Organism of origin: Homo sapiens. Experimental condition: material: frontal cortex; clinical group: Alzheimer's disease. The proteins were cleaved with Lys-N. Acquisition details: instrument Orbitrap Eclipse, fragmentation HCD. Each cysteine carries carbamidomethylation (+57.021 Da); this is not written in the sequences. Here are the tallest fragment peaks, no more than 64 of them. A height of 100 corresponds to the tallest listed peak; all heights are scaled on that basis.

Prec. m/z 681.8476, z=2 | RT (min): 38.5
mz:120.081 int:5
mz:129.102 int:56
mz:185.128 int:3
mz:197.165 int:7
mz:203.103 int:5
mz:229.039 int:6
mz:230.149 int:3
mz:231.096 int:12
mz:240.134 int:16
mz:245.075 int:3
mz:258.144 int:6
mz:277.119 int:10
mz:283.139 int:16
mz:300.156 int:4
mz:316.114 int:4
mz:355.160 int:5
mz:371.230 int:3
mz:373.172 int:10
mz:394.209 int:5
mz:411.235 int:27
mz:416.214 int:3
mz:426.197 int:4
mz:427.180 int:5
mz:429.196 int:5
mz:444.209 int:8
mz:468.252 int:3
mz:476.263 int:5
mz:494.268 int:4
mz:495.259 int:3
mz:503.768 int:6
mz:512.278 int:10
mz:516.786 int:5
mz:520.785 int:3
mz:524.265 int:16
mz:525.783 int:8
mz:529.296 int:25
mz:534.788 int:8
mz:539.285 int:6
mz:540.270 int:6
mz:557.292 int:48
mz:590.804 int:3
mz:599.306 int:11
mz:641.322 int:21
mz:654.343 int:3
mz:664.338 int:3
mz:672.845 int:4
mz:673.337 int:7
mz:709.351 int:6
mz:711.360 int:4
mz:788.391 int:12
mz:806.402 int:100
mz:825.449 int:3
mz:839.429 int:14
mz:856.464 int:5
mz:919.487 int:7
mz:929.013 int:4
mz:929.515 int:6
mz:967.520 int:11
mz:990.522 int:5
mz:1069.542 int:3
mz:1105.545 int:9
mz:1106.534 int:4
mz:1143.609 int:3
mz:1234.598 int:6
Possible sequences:
1. KEDALPGQKTEF, probability 0.99
Modifications: none
Elemental formula: C60H95N15O21
Monoisotopic mass: 1361.6827 Da
Precursor error: -1.5 ppm
Intensity explained: 78%
Bond coverage: 11 of 11
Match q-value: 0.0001
Protein: Basigin (BSG, P35613)
Protein positions: 179-190
Protein's organism: Homo sapiens
Ion assignments: 524.265 y4+, 709.351 y6+ +GQ, 806.402 y7+ +P, 919.487 y8+ +L, 990.522 y9+ +A, 1105.545 y10+ +D, 1234.598 y11+ +E, 258.144 b2+ +KE, 373.172 b3+ +D, 444.209 b4+ +A, 557.292 b5+ +L, 654.343 b6+ +P, 711.360 b7+ +G, 839.429 b8+ +Q, 967.520 b9+ +K, 534.788 b10++ +T, 599.306 b11++ +E, 277.119 y2-H2O+, 788.391 y7-H2O+, 240.134 b2-H2O+, 355.160 b3-H2O+, 426.197 b4-H2O+, 427.180 b4-NH3+, 539.285 b5-H2O+, 540.270 b5-NH3+, 525.783 b10-H2O++, 230.149 a2+, 416.214 a4+, 529.296 a5+, 672.845 parent-H2O++, 673.337 parent-NH3++, 185.128 AL internal, 203.103 TE-CO internal, 231.096 TE internal, 245.075 ED internal, 283.139 PGQ internal, 300.156 DAL internal, 316.114 EDA internal, 411.235 PGQK internal, 429.196 EDAL internal, 512.278 PGQKT internal, 641.322 PGQKTE internal, 120.081 immonium F